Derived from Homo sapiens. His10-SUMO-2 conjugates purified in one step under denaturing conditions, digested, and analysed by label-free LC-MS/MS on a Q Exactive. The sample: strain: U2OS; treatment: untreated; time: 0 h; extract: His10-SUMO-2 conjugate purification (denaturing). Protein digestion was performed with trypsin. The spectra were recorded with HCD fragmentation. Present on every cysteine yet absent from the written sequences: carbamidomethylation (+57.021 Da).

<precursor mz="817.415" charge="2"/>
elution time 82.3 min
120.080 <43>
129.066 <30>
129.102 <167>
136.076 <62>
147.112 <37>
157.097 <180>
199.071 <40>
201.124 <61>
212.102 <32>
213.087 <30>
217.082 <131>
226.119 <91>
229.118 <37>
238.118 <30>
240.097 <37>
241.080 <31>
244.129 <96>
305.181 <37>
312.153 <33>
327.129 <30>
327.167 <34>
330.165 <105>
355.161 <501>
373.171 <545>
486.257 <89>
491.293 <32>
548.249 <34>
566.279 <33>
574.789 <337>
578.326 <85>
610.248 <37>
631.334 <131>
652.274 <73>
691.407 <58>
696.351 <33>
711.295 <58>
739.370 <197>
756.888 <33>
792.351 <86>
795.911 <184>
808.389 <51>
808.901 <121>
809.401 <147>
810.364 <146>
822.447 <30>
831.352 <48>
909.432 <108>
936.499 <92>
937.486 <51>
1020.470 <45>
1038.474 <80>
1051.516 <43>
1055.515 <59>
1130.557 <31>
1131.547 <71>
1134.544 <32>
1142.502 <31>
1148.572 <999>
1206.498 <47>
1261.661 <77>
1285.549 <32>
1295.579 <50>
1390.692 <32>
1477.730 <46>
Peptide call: (carb)-ISELPDNMLSTSRK
Match confidence: 0.99
Not ruled out: none close
PTMs: carbamylation on the N-terminus
Share of listed intensity explained: 74%
Bonds covered: 11 of 13
Protein: MAX gene-associated protein (MGA, Q8IWI9)
Taxon: Homo sapiens
Neutral mass: 1632.815 Da
Stretches of unproven order: T11-R13
Peak annotations:
129.102  a1
147.112  y1
157.097  b1
199.071  internal SE-H2O
201.124  internal LS
213.087  internal PD
217.082  internal SE
226.119  b2-H2O
244.129  b2
312.153  internal SEL-H2O
327.129  internal PDN
330.165  internal SEL
355.161  b3-H2O
373.171  b3
486.257  b4
491.293  y4
566.279  y10-NH3²⁺
574.789  y10²⁺
578.326  y5
631.334  y11²⁺
691.407  y6
739.370  y13²⁺
808.901  prec-NH3²⁺
809.401  prec-NH3²⁺ iso1
822.447  y7
936.499  y8
1051.516  y9
1130.557  y10-H2O
1131.547  y10-NH3
1148.572  y10
1261.661  y11
1390.692  y12
1477.730  y13